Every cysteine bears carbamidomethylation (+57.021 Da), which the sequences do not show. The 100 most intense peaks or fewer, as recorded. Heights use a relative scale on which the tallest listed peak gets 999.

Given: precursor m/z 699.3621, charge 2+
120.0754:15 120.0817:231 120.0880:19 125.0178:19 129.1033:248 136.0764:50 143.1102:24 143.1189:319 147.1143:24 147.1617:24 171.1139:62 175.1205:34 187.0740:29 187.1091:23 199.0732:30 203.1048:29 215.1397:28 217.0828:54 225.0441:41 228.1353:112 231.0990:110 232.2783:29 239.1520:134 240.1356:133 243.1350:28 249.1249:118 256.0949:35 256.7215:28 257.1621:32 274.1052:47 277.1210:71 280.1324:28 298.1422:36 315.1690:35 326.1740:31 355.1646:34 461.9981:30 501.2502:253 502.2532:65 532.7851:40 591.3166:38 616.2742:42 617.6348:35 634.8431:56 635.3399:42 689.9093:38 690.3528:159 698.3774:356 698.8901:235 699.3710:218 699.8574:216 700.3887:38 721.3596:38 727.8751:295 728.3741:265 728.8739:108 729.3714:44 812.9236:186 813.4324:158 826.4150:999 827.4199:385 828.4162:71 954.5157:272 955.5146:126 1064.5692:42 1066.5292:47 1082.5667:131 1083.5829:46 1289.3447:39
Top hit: ESVQKPLDYYR
Reliability: 0.99
Formula: C63H96N16O20 | Calculated mass: 1396.6987 Da | Mass error: +7.8 ppm | Intensity explained: 42% | Bonds covered: 8 of 10 | Protein match: UDP-glucose 4-epimerase (GALE, Q14376) | Residues: 96-106 | Protein's organism: Homo sapiens | Order taken from the database: P6-L7
Peak annotations: 175.1205 -> y1, 501.2502 -> y3, 616.2742 -> y4, 826.4150 -> y6, 954.5157 -> y7, 1082.5667 -> y8, 591.3166 -> y9++, 634.8431 -> y10++, 217.0828 -> b2, 1064.5692 -> y8-H2O, 532.7851 -> y8-H2O++, 199.0732 -> b2-H2O, 298.1422 -> b3-H2O, 326.1740 -> b6-H2O++, 690.3528 -> parent-H2O++, 187.1091 -> internal SV, 228.1353 -> internal VQ, 257.1621 -> internal QK, 315.1690 -> internal SVQ, 136.0764 -> immonium Y, 502.2532 -> y3 iso1, 635.3399 -> y10++ iso1, 827.4199 -> y6 iso1, 828.4162 -> y6 iso2, 955.5146 -> y7 iso1

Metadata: Species: Homo sapiens. The experiment used HCD for fragmentation.